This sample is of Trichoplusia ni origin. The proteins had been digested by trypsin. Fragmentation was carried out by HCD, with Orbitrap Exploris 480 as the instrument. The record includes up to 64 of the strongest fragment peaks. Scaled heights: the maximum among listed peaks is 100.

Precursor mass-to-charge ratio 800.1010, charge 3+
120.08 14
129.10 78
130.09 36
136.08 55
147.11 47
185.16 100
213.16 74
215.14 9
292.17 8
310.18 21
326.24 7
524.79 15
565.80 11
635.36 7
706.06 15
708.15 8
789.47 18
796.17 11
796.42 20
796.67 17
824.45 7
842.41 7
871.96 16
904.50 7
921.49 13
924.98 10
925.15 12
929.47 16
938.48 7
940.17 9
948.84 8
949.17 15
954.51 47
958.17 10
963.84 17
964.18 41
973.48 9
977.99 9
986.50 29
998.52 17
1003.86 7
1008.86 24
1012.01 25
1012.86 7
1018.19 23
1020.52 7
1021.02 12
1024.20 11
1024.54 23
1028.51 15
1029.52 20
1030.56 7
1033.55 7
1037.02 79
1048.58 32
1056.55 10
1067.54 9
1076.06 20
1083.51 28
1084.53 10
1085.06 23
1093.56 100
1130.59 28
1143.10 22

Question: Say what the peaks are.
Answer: {"147.11": "y1", "789.47": "y6", "904.50": "y7", "1130.59": "y9", "565.80": "y9(2+)", "871.96": "y14(2+)", "929.47": "y15(2+)", "986.50": "y16(2+)", "1037.02": "y17(2+)", "1093.56": "y18(2+)", "1143.10": "y19(2+)", "213.16": "b2", "326.24": "b3", "129.10": "y1-H2O", "130.09": "y1-NH3", "977.99": "y16-NH3(2+)", "1028.51": "y17-NH3(2+)", "1085.06": "y18-NH3(2+)", "185.16": "a2", "215.14": "internal-IT"}

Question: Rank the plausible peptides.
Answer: IVITNDQNRLTPEDIERMIK
Assignment confidence: fairly high
Other candidates: none close

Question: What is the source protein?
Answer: Endoplasmic reticulum chaperone BIP (LOC113494618, Q0MUU6), residues 526 to 545 (other genes whose proteins hold it: 1).

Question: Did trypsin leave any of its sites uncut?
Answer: The peptide has 2, after R9 and R17.

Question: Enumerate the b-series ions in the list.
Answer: b2 and b3.

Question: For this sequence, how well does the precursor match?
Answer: By calculation the m/z is 800.0968, which means an error of +5.2 ppm.